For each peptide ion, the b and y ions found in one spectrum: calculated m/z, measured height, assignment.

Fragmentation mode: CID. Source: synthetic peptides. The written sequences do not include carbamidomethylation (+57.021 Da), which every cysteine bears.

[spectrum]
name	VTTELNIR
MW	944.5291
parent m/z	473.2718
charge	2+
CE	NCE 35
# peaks
175.119|30 = y(1)
201.123|250 = b(2)
288.203|30 = y(2)
373.214|230 = y(6)++
402.246|130 = y(3)
423.738|80 = y(7)++
431.214|60 = b(4)
515.330|220 = y(4)
544.298|60 = b(5)
644.373|160 = y(5)
658.341|20 = b(6)
745.420|999 = y(6)
771.425|30 = b(7)
846.468|80 = y(7)

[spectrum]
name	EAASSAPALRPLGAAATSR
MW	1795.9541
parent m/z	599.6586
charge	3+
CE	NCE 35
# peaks
422.238|20 = y(9)++
434.236|10 = y(4)
500.288|220 = y(10)++
505.273|10 = y(5)
517.225|40 = b(6)
556.830|30 = y(11)++
633.331|20 = y(7)
640.875|999 = y(13)++
676.394|200 = y(14)++
719.910|190 = y(15)++
763.426|110 = y(16)++
798.944|110 = y(17)++
843.468|40 = y(9)

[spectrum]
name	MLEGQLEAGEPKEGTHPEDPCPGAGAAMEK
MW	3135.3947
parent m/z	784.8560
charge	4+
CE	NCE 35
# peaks
245.132|26 = b(2)
374.174|26 = b(3)
416.205|39 = y(9)++
544.747|26 = y(11)++
606.292|26 = y(6)
677.329|26 = y(7)
683.646|53 = b(19)+++
693.647|39 = y(20)+++
715.308|79 = y(14)++
734.350|26 = y(8)
755.669|26 = y(22)+++
769.340|39 = b(21)+++
822.362|79 = y(24)+++
831.403|92 = y(9)
854.404|26 = b(16)++
860.056|184 = y(25)+++
862.872|26 = y(17)++
902.930|131 = b(17)++
964.764|999 = y(28)+++
967.452|26 = b(18)++
991.434|13 = y(10)
1002.459|315 = y(29)+++
1024.965|26 = b(19)++
1039.967|13 = y(20)++
1088.486|79 = y(11)
1132.999|13 = y(22)++
1153.507|53 = b(21)++
1168.518|26 = y(23)++